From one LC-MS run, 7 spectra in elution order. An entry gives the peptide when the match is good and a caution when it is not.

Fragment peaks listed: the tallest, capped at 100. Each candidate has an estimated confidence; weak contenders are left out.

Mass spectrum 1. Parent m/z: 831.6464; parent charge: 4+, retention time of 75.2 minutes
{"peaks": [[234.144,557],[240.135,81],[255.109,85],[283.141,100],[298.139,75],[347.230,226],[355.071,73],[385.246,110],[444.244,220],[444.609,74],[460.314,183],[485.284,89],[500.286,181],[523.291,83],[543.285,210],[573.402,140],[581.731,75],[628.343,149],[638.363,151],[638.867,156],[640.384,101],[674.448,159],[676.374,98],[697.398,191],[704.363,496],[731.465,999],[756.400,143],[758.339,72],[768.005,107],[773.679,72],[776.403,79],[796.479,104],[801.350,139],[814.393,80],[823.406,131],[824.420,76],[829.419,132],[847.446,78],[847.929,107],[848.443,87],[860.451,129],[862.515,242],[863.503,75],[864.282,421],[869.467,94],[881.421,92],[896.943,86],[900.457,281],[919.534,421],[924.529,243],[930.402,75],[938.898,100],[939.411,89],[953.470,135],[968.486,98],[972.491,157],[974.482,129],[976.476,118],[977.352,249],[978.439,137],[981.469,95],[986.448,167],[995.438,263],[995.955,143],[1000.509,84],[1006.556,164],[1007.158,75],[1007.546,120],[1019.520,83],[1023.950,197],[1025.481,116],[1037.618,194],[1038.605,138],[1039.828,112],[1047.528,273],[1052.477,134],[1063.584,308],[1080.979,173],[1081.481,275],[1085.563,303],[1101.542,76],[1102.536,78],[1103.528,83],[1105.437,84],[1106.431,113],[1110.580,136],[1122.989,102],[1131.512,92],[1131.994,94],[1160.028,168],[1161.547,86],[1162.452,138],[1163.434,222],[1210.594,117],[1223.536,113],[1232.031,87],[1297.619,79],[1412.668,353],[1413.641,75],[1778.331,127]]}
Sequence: KE(-h2o)SESCDCLQGFQLTHSLGGGTGSGMGTLLISK
P(correct): 0.10
Also possible: KESESCD(-h2o)CLQGFQLTHSLGGGTGSGMGTLLISK (prob. 0.05); KESE(-h2o)SCDCLQGFQLTHSLGGGTGSGMGTLLISK (prob. 0.05); KES(-h2o)ESCDCLQGFQLTHSLGGGTGSGMGTLLISK (prob. 0.05); other (prob. 0.75)
These differ only in where the modification sits.
Assignments (top candidate):
| m/z | ion |
|---|---|
| 731.47 | y7 |
| 234.14 | y2 |
| 919.53 | y9 |
| 864.28 | b8 |
| 1063.58 | y11 |
| 977.35 | b9 |
| 862.52 | y8 |
| 347.23 | y3 |
| 460.31 | y4 |
| 986.45 | b18-NH3²⁺ |
| 1006.56 | y10 |
| 674.45 | y6 |
| 573.40 | y5 |
| 1162.45 | b11 |
| 1106.43 | b10 iso1 |
| 385.25 | int(GTLL) |
| 1105.44 | b10 |
| 523.29 | y11-H2O²⁺ |
| 240.14 | b2 |
| 581.73 | b11²⁺ |

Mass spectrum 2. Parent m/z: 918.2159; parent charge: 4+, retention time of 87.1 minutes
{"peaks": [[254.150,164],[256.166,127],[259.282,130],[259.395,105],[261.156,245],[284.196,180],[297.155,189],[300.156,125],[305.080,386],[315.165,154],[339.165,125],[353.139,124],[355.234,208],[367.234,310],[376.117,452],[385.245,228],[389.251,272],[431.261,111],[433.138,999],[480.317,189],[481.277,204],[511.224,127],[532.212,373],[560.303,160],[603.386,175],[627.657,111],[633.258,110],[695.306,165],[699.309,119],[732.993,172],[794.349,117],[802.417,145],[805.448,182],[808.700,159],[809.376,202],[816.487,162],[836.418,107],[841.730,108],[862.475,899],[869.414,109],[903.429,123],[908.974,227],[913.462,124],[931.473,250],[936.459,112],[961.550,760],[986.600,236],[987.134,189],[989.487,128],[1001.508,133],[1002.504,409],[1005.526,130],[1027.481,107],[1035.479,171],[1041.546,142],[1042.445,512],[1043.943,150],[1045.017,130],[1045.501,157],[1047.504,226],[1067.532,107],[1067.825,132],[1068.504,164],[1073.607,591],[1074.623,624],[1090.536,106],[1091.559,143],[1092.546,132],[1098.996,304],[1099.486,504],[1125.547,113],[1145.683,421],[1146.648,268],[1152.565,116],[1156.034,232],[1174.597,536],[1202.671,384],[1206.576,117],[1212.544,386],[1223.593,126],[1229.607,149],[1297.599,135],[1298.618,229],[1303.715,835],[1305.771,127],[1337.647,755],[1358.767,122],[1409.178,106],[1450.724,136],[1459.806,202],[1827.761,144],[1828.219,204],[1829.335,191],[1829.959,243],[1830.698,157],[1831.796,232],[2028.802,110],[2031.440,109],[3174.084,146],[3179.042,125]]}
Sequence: SMETHIMHTFKEDFYGEILNVAIVGYLRPEK isolated at M+2
P(correct): 0.90
Monoisotopic mass: 3666.8215 Da
Protein: Riboflavin kinase (RFK, Q969G6)
Assignments:
| m/z | ion |
|---|---|
| 862.48 | y7 |
| 961.55 | y8 |
| 1074.62 | y9 |
| 1174.60 | b30³⁺ |
| 1042.45 | b17²⁺ |
| 1145.68 | y10 |
| 1212.54 | b20²⁺ |
| 1099.00 | b18²⁺ |
| 481.28 | y8²⁺ |
| 805.45 | y6 |
| 284.20 | int(VAI) |
| 732.99 | b18³⁺ |
| 695.31 | b17³⁺ |
| 808.70 | b20³⁺ |
| 1297.60 | b22²⁺ |
| 300.16 | int(GEI) |
| 913.46 | p-NH3⁴⁺ |
| 1358.77 | y12 |
| 699.31 | b6 |
| 794.35 | b13²⁺ |
| 841.73 | b21³⁺ |

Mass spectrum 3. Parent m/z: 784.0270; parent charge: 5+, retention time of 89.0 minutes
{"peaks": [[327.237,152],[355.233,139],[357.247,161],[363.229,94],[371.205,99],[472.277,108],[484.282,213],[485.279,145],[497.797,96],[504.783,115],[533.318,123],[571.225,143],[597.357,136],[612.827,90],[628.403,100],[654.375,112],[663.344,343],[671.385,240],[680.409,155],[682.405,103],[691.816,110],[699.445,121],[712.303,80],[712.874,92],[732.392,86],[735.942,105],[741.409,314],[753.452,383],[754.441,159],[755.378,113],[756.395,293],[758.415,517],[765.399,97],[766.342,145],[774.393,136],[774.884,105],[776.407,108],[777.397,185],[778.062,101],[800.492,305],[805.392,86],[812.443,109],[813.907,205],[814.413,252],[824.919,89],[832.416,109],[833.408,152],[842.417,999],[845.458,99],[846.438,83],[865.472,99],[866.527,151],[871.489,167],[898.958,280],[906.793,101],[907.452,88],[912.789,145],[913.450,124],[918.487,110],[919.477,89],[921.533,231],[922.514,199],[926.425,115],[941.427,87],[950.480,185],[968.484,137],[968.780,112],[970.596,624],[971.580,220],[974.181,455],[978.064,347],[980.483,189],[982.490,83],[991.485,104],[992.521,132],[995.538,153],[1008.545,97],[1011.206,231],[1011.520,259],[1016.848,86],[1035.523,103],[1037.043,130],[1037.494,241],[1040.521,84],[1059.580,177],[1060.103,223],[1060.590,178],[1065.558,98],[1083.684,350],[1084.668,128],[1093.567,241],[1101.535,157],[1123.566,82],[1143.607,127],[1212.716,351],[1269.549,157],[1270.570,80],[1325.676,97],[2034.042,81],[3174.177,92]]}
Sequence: LTKEPIALQAIENAHVLLYLGDSVTTDHISPAGSIAR isolated at M+2
P(correct): 0.99
Monoisotopic mass: 3913.0949 Da
Protein: Iron-responsive element-binding protein 2 (IREB2, P48200)
Assignments:
| m/z | ion |
|---|---|
| 842.42 | y17²⁺ |
| 758.42 | y8 |
| 974.18 | y28³⁺ |
| 753.45 | b7 |
| 978.06 | b18²⁺ |
| 663.34 | y13²⁺ |
| 756.40 | y15²⁺ |
| 898.96 | y18²⁺ |
| 814.41 | y16²⁺ iso1 |
| 1093.57 | y21²⁺ |
| 671.39 | y7 |
| 921.53 | b17²⁺ |
| 813.91 | y16²⁺ |
| 980.48 | y19²⁺ |
| 950.48 | y27³⁺ |
| 1059.58 | b19²⁺ |
| 871.49 | y9 |
| 833.41 | y17-H2O²⁺ |
| 866.53 | b8 |
| 485.28 | y5-H2O |
| 912.79 | y26³⁺ |
| 1037.04 | y20²⁺ |
| 533.32 | b10²⁺ |
| 504.78 | y10²⁺ |
| 654.38 | b12²⁺ |
| 472.28 | b4 |
| 682.41 | b6 |
| 371.21 | y8-NH3²⁺ |
| 1325.68 | y13 |
| 1008.55 | y10 |
| 497.80 | b9²⁺ |
| 712.87 | y14²⁺ |
| 612.83 | y12²⁺ |
| 1016.85 | y29³⁺ |
| 805.39 | y16-NH3²⁺ |
| 1123.57 | y11 |

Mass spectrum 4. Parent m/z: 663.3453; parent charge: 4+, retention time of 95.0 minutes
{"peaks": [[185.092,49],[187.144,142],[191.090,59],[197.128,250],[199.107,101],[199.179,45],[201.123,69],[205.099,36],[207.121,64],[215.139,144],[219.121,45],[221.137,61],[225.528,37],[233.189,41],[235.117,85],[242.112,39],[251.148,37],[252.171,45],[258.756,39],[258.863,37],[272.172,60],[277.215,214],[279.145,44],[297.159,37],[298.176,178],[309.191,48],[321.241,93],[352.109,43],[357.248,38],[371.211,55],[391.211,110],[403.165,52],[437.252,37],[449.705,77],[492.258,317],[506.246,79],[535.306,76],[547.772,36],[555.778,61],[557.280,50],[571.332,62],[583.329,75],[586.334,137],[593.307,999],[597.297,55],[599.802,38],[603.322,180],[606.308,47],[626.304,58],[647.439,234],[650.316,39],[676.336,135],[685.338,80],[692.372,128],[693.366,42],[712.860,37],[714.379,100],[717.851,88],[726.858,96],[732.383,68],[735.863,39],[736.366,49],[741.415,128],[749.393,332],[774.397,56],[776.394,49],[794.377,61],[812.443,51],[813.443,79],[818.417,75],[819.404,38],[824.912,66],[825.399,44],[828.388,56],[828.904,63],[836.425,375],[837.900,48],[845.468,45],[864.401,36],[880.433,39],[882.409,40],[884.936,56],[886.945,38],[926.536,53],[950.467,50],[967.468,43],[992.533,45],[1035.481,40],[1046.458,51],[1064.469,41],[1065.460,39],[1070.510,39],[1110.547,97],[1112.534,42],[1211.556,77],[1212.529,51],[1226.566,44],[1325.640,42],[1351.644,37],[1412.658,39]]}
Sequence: LPTPTYGDLNHLVSATMSGVTTCLR isolated at M+3
P(correct): 0.80
Also possible: LPTPTYGDLN(deam)HLVSATMSGVTTCLR isolated at M+2 (prob. 0.05); other (prob. 0.15)
Deamidation and a 13C precursor both add about 1 Da.
Assignments (top candidate):
| m/z | ion |
|---|---|
| 593.31 | y5 |
| 836.43 | y8 |
| 749.39 | y7 |
| 492.26 | y4 |
| 692.37 | y6 |
| 391.21 | y3 |
| 818.42 | y8-H2O |
| 950.47 | y18-H2O²⁺ |
| 1226.57 | y12 |
| 967.47 | y9 |
| 1325.64 | y13 |
| 819.40 | y8-NH3 |
| 437.25 | int(HLVS) |
| 297.16 | y5²⁺ |

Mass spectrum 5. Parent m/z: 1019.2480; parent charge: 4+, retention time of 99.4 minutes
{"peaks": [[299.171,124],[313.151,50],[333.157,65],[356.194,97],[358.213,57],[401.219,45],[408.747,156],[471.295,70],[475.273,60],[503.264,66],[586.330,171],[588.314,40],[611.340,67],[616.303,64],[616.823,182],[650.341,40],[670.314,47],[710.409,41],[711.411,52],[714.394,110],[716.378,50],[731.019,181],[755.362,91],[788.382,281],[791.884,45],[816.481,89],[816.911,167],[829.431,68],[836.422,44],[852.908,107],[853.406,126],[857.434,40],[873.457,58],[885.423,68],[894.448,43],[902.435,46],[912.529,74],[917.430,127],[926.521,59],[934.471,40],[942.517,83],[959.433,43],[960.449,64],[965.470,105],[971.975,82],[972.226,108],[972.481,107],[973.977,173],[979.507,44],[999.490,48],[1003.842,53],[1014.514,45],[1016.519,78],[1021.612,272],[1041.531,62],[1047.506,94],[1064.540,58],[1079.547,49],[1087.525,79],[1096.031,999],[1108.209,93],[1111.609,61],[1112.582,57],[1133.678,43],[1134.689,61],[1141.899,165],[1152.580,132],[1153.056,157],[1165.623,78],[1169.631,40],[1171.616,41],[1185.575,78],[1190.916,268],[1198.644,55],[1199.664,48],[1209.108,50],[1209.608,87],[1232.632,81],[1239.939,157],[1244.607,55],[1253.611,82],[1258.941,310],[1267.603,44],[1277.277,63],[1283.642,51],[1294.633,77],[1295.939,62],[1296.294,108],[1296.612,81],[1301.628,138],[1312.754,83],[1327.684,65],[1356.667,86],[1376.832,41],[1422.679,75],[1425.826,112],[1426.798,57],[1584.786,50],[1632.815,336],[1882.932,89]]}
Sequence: AVQGFFTSNNATRDFLLPFLEEPMDTEADLQFRPR isolated at M+1
P(correct): 0.25
Also possible: AVQGFFTSNN(deam)ATRDFLLPFLEEPMDTEADLQFRPR (prob. 0.25); AVQGFFTSN(deam)NATRDFLLPFLEEPMDTEADLQFRPR (prob. 0.25); other (prob. 0.25)
Assignments (top candidate):
| m/z | ion |
|---|---|
| 1096.03 | y18²⁺ |
| 1258.94 | y32³⁺ |
| 788.38 | y13²⁺ |
| 1190.92 | y30³⁺ |
| 616.82 | y10²⁺ |
| 731.02 | y18³⁺ |
| 973.98 | y16²⁺ |
| 1141.90 | y29³⁺ |
| 1239.94 | y31³⁺ |
| 408.75 | y6²⁺ |
| 1301.63 | y33³⁺ |
| 1152.58 | y19²⁺ |
| 917.43 | y15²⁺ |
| 853.41 | y14²⁺ iso1 |
| 299.17 | b3 |
| 852.91 | y14²⁺ |
| 965.47 | y16-NH3²⁺ |
| 356.19 | b4 |
| 1047.51 | y17²⁺ |
| 1108.21 | y28³⁺ |
| 755.36 | b14²⁺ |
| 816.48 | y6 |
| 1882.93 | b17 |
| 1209.61 | y20²⁺ iso1 |
| 1232.63 | y10 |
| 1087.53 | y18-NH3²⁺ |
| 471.30 | int(FLLP) |
| 885.42 | b16²⁺ |
| 503.26 | b5 |
| 333.16 | int(QGF) |
| 616.30 | int(PFLEE) |
| 358.21 | int(LPF) |
| 1209.11 | y20²⁺ |
| 1014.51 | p-H2O⁴⁺ |
| 979.51 | y24³⁺ |
| 650.34 | b6 |

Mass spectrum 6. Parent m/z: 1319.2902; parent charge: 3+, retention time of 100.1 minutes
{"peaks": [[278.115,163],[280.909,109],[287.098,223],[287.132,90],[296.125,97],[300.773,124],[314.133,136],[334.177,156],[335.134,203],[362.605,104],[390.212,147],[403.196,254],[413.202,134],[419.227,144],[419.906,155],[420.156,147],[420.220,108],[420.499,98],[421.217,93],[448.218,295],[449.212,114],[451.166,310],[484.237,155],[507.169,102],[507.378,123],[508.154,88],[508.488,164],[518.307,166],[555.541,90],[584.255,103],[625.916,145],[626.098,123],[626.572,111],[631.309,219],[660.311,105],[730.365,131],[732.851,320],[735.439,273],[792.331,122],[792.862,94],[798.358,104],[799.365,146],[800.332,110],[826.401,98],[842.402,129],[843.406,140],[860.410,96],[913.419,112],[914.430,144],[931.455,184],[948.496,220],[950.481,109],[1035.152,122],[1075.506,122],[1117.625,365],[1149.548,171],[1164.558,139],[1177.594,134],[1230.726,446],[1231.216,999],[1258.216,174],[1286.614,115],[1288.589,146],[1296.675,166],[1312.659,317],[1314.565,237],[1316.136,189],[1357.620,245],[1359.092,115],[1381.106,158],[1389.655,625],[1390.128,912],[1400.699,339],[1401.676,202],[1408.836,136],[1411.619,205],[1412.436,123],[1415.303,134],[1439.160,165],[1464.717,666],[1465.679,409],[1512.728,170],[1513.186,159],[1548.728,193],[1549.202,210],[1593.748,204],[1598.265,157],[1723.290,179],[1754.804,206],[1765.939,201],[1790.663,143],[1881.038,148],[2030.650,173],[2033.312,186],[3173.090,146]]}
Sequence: IGYNPDTVAFVPISGWN(deam)GDNMLEPSANM(ox)PWFKGWK
P(correct): 0.60
Also possible: IGYNPDTVAFVPISGWNGDN(deam)MLEPSANM(ox)PWFKGWK (prob. 0.15); other (prob. 0.25)
These differ only in where the modification sits.
Assignments (top candidate):
| m/z | ion |
|---|---|
| 1390.13 | y24²⁺ |
| 1464.72 | y12 |
| 1400.70 | y12-CH4SO |
| 732.85 | y12²⁺ |
| 448.22 | b4 |
| 287.10 | int(GDN) |
| 948.50 | y7 |
| 631.31 | int(PDTVAF) |
| 1754.80 | y31²⁺ |
| 1593.75 | y13 |
| 335.13 | int(GYN) |
| 1548.73 | y27²⁺ |
| 931.46 | b9 |
| 518.31 | y4 |
| 1513.19 | y26²⁺ |
| 1381.11 | y24-H2O²⁺ |
| 1598.27 | y28²⁺ |
| 334.18 | b3 |
| 484.24 | int(PDTVA) |
| 420.16 | int(SANM(ox)) |
| 390.21 | y3 |
| 914.43 | b9-NH3 |
| 419.23 | int(TVAF) |
| 843.41 | b8-H2O iso1 |
| 314.13 | int(PDT) |
| 1177.59 | b11 |
| 413.20 | int(PDTV) |
| 842.40 | b8-H2O |
| 420.22 | a4 |
| 660.31 | b6 |
| 296.13 | int(PDT-H2O) |
| 860.41 | b8 |

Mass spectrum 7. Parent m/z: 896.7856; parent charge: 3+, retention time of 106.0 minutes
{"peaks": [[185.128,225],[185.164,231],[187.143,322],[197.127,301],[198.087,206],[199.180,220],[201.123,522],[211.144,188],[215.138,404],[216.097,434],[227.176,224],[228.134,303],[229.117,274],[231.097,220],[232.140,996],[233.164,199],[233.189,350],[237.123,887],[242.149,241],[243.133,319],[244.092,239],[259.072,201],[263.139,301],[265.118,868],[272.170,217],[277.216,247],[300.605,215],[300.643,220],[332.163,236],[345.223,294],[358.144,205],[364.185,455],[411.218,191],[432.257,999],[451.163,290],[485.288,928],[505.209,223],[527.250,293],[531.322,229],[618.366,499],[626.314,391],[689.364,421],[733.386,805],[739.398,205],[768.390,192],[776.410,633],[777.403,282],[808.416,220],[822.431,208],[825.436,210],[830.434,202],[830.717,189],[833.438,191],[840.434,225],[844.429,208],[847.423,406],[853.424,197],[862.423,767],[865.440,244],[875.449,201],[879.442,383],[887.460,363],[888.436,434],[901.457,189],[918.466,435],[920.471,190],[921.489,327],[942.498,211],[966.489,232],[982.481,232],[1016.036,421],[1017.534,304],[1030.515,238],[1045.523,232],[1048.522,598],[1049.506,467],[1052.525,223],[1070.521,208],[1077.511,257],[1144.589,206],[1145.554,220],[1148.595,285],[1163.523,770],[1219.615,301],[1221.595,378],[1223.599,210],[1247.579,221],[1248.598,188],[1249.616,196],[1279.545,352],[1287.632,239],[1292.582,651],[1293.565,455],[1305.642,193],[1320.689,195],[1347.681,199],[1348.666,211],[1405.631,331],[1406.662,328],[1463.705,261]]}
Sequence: TYVYVLTVTELLEDWEDSVSIGR isolated at M+1
P(correct): 0.99
Monoisotopic mass: 2686.3378 Da
Assignments:
| m/z | ion |
|---|---|
| 432.26 | y4 |
| 232.14 | y2 |
| 237.12 | a2 |
| 265.12 | b2 |
| 733.39 | y7 |
| 1163.52 | y10 |
| 862.42 | y8 |
| 1292.58 | y11 |
| 1048.52 | y9 |
| 618.37 | y6 |
| 364.19 | b3 |
| 626.31 | b5 |
| 345.22 | y3 |
| 527.25 | b4 |
| 1030.52 | y9-H2O |
| 531.32 | y5 |
| 840.43 | b7 |
| 808.42 | y21³⁺ |
| 822.43 | b7-H2O |
| 844.43 | y8-H2O |
| 739.40 | b6 |

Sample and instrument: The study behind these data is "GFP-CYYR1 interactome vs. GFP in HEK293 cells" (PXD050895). Source species: Homo sapiens. Recorded for this sample: strain: HEK293; material: cell lysate; extract: GFP-Trap affinity pull-down. Protease used: trypsin. The measurements used Q Exactive HF-X as the mass spectrometer and HCD for fragmentation.